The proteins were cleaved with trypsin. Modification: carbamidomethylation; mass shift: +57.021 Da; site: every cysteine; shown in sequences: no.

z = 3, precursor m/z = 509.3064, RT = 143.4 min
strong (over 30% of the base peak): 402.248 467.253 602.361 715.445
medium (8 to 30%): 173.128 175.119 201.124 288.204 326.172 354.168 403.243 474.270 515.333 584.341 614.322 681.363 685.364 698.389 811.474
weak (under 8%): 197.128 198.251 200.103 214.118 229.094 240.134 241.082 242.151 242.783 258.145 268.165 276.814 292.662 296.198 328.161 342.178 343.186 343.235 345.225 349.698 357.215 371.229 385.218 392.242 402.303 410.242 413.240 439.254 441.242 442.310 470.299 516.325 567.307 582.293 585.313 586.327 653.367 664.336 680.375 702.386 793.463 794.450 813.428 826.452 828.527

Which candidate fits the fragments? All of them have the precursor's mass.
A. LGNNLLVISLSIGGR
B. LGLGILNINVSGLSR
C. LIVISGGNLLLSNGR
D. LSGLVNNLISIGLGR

D, which is LSGLVNNLISIGLGR. Matched ions (b and y): 3 for A, 1 for B, 1 for C and 14 for D.

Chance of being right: 99%
Annotation: 175.12 y1 | 345.23 y3 | 402.25 y4 | 515.33 y5 | 602.36 y6 | 715.45 y7 | 828.53 y8 | 201.12 b2 | 258.15 b3 | 371.23 b4 | 470.30 b5 | 584.34 b6 | 698.39 b7 | 811.47 b8 | 385.22 y4-NH3 | 240.13 b3-H2O | 567.31 b6-NH3 | 680.38 b7-H2O | 681.36 b7-NH3 | 793.46 b8-H2O | 794.45 b8-NH3 | 173.13 a2 | 343.24 a4 | 214.12 VN internal | 229.09 NN internal | 328.16 VNN internal | 342.18 NNL internal | 357.22 SGLV internal